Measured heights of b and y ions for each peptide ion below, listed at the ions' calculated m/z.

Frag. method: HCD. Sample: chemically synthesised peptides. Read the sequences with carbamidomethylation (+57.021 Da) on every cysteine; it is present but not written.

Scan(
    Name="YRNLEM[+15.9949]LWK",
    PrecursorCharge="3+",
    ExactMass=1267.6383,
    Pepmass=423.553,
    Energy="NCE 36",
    peaks=[(147.113,266,"y1"),(217.611,16,"b3²⁺"),(320.172,331,"b2"),(333.192,458,"y2"),(434.215,999,"b3"),(446.276,99,"y3"),(547.299,360,"b4"),(593.312,89,"y4"),(676.341,234,"b5"),(722.354,34,"y5"),(823.377,13,"b6")]
)

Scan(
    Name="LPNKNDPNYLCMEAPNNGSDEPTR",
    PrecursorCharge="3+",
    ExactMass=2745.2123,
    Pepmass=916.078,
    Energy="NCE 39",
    peaks=[(175.119,361,"y1"),(211.144,125,"b2"),(373.219,756,"y3"),(447.227,72,"b8²⁺"),(502.262,787,"y4"),(617.289,60,"y5"),(682.352,214,"b6"),(704.321,79,"y6"),(761.342,225,"y7"),(875.385,235,"y8"),(893.448,92,"b8"),(989.428,206,"y9"),(1056.511,93,"b9"),(1086.481,999,"y10"),(1157.518,305,"y11"),(1169.595,71,"b10"),(1268.545,76,"y22²⁺"),(1286.558,164,"b23²⁺"),(1286.561,164,"y12")]
)

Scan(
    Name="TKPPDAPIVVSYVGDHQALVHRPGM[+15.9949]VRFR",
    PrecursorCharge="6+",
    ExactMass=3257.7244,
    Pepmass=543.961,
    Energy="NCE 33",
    peaks=[(175.119,121,"y1"),(230.150,218,"b2"),(270.145,50,"b5²⁺"),(305.663,38,"b6²⁺"),(322.187,35,"y2"),(327.203,43,"b3"),(354.190,473,"b7²⁺"),(410.732,62,"b8²⁺"),(485.610,91,"y12³⁺"),(517.787,35,"y8²⁺"),(528.296,69,"y13³⁺"),(539.282,415,"b5"),(553.316,63,"b11²⁺"),(573.983,379,"y14³⁺"),(586.317,429,"y9²⁺"),(602.312,68,"b17³⁺"),(610.320,776,"b6"),(612.325,141,"y15³⁺"),(625.992,96,"b18³⁺"),(631.332,999,"y16³⁺"),(634.848,32,"b12²⁺"),(635.851,81,"y10²⁺"),(664.355,620,"y17³⁺"),(692.393,106,"y11²⁺"),(707.372,50,"b7"),(718.709,282,"y18³⁺"),(727.912,117,"y12²⁺"),(742.395,144,"b21³⁺"),(747.720,691,"y19³⁺"),(770.406,43,"b15²⁺"),(780.743,193,"y20³⁺"),(781.414,259,"y6"),(791.941,95,"y13²⁺"),(813.766,51,"y21³⁺"),(820.456,306,"b8"),(860.470,79,"y14²⁺"),(919.525,78,"b9"),(946.495,82,"y16²⁺")]
)

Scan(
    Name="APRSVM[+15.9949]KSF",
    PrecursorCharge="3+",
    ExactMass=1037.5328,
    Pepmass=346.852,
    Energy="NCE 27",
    peaks=[(163.103,3,"b3²⁺"),(166.086,110,"y1"),(169.097,12,"b2"),(206.619,6,"b4²⁺"),(253.118,152,"y2"),(256.153,2,"b5²⁺"),(264.628,3,"y4²⁺"),(314.162,3,"y5²⁺"),(325.198,12,"b3"),(329.671,6,"b6²⁺"),(381.213,67,"y3"),(393.718,17,"b7²⁺"),(435.729,137,"y7²⁺"),(437.234,24,"b8²⁺"),(484.255,999,"y8²⁺"),(511.299,29,"b5"),(528.249,77,"y4"),(627.317,3,"y5"),(658.334,26,"b6"),(714.349,7,"y6")]
)

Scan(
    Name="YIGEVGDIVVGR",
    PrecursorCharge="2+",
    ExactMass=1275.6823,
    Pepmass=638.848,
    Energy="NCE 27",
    peaks=[(175.119,9,"y1"),(232.140,58,"y2"),(277.155,265,"b2"),(331.209,54,"y3"),(334.176,73,"b3"),(407.743,11,"y8²⁺"),(430.277,67,"y4"),(463.219,101,"b4"),(472.264,4,"y9²⁺"),(500.775,6,"y10²⁺"),(543.361,91,"y5"),(557.317,33,"y11²⁺"),(562.287,48,"b5"),(619.309,3,"b6"),(658.388,52,"y6"),(715.410,459,"y7"),(734.336,11,"b7"),(814.478,298,"y8"),(847.420,6,"b8"),(943.521,59,"y9"),(946.488,6,"b9"),(1000.542,999,"y10"),(1045.556,3,"b10"),(1113.626,30,"y11")]
)

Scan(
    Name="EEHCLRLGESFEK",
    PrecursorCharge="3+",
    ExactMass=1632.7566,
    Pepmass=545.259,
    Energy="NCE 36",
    peaks=[(147.113,999,"y1"),(276.155,223,"y2"),(396.151,155,"b3"),(483.256,42,"y8²⁺"),(510.256,133,"y4"),(539.798,150,"y9²⁺"),(562.761,116,"b9²⁺"),(606.277,205,"b10²⁺"),(619.814,803,"y10²⁺"),(688.343,450,"y11²⁺"),(696.320,176,"y6"),(809.404,120,"y7")]
)

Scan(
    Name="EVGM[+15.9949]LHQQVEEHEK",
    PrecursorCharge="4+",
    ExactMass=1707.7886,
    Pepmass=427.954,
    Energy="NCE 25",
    peaks=[(147.113,26,"y1"),(207.111,20,"y3²⁺"),(229.118,30,"b2"),(271.632,30,"y4²⁺"),(276.155,36,"y2"),(286.140,2,"b3"),(336.153,22,"y5²⁺"),(342.163,12,"b6²⁺"),(342.833,6,"y8³⁺"),(385.688,40,"y6²⁺"),(388.520,104,"y9³⁺"),(413.214,58,"y3"),(426.214,336,"y10³⁺"),(449.717,11,"y7²⁺"),(470.221,21,"b8²⁺"),(475.226,127,"y11³⁺"),(494.233,999,"y12³⁺"),(513.746,32,"y8²⁺"),(527.256,25,"y13³⁺"),(542.257,98,"y4"),(582.276,142,"y9²⁺"),(584.277,5,"b10²⁺"),(638.818,293,"y10²⁺"),(648.798,2,"b11²⁺"),(671.299,247,"y5"),(712.335,25,"y11²⁺"),(740.846,25,"y12²⁺"),(770.368,75,"y6"),(811.377,6,"b7"),(898.427,10,"y7"),(939.435,6,"b8"),(1026.485,13,"y8")]
)

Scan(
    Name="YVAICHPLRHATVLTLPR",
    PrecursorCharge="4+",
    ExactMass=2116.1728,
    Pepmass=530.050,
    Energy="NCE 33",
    peaks=[(175.119,142,"y1"),(263.139,205,"b2"),(272.172,158,"y2"),(334.176,40,"b3"),(385.256,66,"y3"),(486.303,419,"y4"),(504.303,167,"y9²⁺"),(504.304,167,"y13³⁺"),(557.647,265,"y14³⁺"),(578.315,26,"b15³⁺"),(582.354,41,"y10²⁺"),(595.342,114,"y15³⁺"),(599.388,193,"y5"),(619.021,967,"y16³⁺"),(638.896,55,"y11²⁺"),(652.044,203,"y17³⁺"),(659.846,22,"b11²⁺"),(687.422,999,"y12²⁺"),(698.456,76,"y6"),(710.369,64,"b12²⁺"),(755.952,360,"y13²⁺"),(799.504,134,"y7"),(816.446,21,"b14²⁺"),(835.967,367,"y14²⁺"),(870.541,50,"y8"),(892.509,29,"y15²⁺"),(1007.600,35,"y9")]
)

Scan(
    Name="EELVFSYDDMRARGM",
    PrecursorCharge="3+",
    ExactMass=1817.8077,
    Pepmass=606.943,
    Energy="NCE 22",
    peaks=[(150.058,4,"y1"),(259.092,83,"b2"),(361.183,15,"y6²⁺"),(372.177,54,"b3"),(418.697,15,"y7²⁺"),(471.245,17,"b4"),(476.210,8,"y8²⁺"),(557.742,44,"y9²⁺"),(601.258,338,"y10²⁺"),(674.792,999,"y11²⁺"),(721.360,6,"y6"),(724.326,234,"y12²⁺"),(780.869,188,"y13²⁺")]
)

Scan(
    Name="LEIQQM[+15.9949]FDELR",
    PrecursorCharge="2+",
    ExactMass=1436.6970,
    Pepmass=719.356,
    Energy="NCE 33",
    peaks=[(175.119,625,"y1"),(243.134,999,"b2"),(288.203,326,"y2"),(417.246,256,"y3"),(532.273,230,"y4"),(679.341,315,"y5"),(826.376,219,"y6"),(954.435,313,"y7"),(1082.494,168,"y8"),(1195.578,165,"y9")]
)

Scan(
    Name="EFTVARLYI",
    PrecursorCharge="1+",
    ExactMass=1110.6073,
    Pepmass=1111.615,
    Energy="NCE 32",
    peaks=[(277.118,199,"b2"),(378.166,449,"b3"),(477.234,144,"b4"),(564.350,170,"y4"),(704.373,814,"b6"),(817.457,210,"b7"),(980.520,364,"b8"),(982.572,999,"y8")]
)

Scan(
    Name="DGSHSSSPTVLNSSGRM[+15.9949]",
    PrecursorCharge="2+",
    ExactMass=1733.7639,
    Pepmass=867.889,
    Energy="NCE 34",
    peaks=[(166.053,568,"y1"),(379.176,44,"y3"),(397.147,999,"b4"),(440.221,56,"y8²⁺"),(484.179,879,"b5"),(571.211,369,"b6"),(658.243,648,"b7"),(667.283,584,"y6"),(678.805,104,"b14²⁺"),(738.349,440,"y14²⁺"),(780.367,444,"y7"),(856.343,64,"b9"),(879.435,189,"y8"),(955.412,179,"b10"),(980.483,82,"y9"),(1068.496,139,"b11"),(1077.536,998,"y10"),(1164.568,429,"y11"),(1251.600,339,"y12"),(1338.632,318,"y13")]
)